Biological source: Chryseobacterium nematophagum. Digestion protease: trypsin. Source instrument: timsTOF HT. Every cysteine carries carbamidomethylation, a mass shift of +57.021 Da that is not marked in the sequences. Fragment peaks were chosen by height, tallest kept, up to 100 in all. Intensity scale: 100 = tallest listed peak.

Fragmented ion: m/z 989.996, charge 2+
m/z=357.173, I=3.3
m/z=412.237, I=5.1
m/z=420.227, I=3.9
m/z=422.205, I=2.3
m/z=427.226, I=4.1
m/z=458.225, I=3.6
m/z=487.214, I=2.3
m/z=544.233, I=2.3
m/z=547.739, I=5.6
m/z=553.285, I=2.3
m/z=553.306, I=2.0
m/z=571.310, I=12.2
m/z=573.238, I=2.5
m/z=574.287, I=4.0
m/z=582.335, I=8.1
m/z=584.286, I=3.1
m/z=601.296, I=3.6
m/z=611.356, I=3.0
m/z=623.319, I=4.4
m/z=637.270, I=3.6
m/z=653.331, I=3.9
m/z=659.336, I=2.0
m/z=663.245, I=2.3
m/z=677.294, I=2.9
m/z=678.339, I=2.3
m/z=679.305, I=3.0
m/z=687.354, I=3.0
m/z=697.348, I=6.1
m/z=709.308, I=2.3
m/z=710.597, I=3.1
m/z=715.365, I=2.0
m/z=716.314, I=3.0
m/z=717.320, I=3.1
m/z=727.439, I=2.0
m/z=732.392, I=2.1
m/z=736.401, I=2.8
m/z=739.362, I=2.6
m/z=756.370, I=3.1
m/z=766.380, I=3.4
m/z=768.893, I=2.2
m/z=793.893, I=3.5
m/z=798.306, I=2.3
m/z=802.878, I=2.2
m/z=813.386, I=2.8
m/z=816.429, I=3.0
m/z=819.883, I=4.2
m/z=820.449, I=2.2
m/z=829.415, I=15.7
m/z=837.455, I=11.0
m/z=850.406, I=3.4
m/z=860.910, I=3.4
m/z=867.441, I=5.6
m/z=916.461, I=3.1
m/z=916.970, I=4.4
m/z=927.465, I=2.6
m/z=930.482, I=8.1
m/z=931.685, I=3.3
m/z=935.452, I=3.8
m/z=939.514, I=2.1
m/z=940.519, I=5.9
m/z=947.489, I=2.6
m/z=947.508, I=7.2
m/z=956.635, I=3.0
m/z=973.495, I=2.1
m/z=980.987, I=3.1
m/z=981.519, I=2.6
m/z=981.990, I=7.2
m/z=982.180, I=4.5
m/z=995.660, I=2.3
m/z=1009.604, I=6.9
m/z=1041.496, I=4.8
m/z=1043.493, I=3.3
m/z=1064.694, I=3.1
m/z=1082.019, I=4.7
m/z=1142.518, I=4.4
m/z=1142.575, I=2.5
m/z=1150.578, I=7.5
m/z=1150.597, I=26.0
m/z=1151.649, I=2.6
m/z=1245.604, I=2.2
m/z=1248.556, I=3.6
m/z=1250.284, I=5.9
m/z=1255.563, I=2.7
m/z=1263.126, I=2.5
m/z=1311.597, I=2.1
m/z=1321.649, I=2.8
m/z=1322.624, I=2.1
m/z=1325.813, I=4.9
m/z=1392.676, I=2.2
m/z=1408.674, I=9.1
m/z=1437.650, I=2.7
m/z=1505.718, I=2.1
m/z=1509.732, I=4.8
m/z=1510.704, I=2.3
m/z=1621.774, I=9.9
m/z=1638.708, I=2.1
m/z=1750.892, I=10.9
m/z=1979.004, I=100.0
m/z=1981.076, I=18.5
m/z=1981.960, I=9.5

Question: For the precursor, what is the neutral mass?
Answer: With 1.00728 as the proton mass, (m/z − 1.00728) × 2 = 1977.977 Da.

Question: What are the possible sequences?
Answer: LN[Deamidated]LGATSGNPDTPSAGIHGAK
Chance of being right: 0.85
Could also be: none of these - 0.15

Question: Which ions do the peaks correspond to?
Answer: y4 at 412.237 | b6-H2O at 553.306 | b6 at 571.310 | y6 at 582.335 | b8-H2O at 697.348 | b8 at 715.365 | b9 at 829.415 | y9 at 837.455 | y19-NH3++ at 867.441 | p-H2O++ at 980.987 | b11 at 1041.496 | b12 at 1142.518 | y12 at 1150.578 | y14 at 1321.649 | y15 at 1408.674 | b16-NH3 at 1437.650 | y16 at 1509.732 | y19 at 1750.892

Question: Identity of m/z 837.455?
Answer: The peak at m/z 837.455 is assigned to y9, which represents the last 9 residues (PSAGIHGAK), charge 1+.